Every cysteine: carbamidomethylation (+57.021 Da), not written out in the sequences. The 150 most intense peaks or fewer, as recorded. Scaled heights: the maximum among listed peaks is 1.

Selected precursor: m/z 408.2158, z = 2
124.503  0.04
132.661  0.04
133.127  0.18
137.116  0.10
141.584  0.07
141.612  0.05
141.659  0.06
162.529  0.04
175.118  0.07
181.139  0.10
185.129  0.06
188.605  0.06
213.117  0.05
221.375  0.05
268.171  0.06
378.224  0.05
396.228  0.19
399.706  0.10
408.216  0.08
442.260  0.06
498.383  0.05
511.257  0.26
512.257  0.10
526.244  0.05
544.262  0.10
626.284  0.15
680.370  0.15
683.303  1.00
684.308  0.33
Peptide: K(+4)GDDQSR(+6)
P(correct): 0.99
Elemental formula: C24[13C]6H48[2H]4N12O14 | Theoretical neutral mass: 814.4178 Da | Explained intensity: 64% | Order taken from the database: none
Peak assignments: 181.139 = y1, 268.171 = y2, 396.228 = y3, 399.706 = prec-NH3^2, 408.216 = prec^2, 511.257 = y4, 512.257 = y4 iso1, 626.284 = y5, 683.303 = y6, 684.308 = y6 iso1

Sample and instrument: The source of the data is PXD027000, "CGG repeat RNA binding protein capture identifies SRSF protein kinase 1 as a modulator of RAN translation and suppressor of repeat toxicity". Sample from Homo sapiens. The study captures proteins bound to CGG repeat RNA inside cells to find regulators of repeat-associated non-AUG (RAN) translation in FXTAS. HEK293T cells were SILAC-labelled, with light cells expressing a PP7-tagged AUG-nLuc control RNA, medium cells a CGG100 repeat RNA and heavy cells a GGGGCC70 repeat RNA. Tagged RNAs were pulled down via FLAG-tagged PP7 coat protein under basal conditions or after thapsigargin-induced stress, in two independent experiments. The sample: strain: HEK293T; material: cells; extract: FLAG pull-down of PP7-tagged RNA. Digestion was done with trypsin. Mass spectrometer: Orbitrap Fusion. Fragmentation method: HCD.